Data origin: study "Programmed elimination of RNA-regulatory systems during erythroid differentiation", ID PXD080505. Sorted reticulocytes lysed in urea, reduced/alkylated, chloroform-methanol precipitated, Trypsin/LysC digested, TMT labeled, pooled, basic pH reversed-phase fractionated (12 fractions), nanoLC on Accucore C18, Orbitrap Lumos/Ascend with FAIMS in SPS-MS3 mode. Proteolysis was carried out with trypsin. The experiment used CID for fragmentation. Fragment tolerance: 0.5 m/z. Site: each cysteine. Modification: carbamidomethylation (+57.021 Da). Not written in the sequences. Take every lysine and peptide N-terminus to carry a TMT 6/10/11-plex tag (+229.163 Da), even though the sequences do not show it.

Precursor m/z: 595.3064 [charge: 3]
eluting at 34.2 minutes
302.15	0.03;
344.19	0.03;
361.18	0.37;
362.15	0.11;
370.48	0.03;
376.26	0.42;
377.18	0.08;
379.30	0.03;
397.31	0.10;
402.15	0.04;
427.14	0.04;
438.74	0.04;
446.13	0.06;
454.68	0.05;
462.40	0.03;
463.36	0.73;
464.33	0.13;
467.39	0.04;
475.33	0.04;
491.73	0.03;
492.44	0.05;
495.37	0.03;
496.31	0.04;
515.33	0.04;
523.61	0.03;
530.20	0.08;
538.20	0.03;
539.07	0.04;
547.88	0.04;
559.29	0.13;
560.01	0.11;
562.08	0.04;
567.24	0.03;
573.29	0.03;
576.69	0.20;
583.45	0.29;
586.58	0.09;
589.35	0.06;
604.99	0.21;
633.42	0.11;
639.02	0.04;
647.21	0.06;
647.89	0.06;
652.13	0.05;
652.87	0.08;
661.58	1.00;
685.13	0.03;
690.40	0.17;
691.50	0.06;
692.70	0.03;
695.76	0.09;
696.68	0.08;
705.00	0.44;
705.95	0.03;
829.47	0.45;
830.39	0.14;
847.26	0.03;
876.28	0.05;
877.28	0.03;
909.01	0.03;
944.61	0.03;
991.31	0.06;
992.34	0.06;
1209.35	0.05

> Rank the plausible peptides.
SGTSGAWDCGLSK
Match confidence: 0.99
Other candidates: none

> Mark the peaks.
y(1)+ 376.26; y(2)+ 463.36; y(4)+ 633.42; y(5)++ 397.31; y(6)++ 454.68; y(7)++ 547.88; y(8)++ 583.45; b(3)+ 475.33; b(6)+ 690.40; b(7)++ 438.74; b(8)++ 496.31; b(9)++ 576.69; b(10)++ 604.99; b(11)++ 661.58; b(12)++ 705.00; b(12)-H2O++ 695.76; y(1)+ isotope 377.18; y(2)+ isotope 464.33; b(6)+ isotope 691.50

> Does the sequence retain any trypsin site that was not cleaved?
Zero.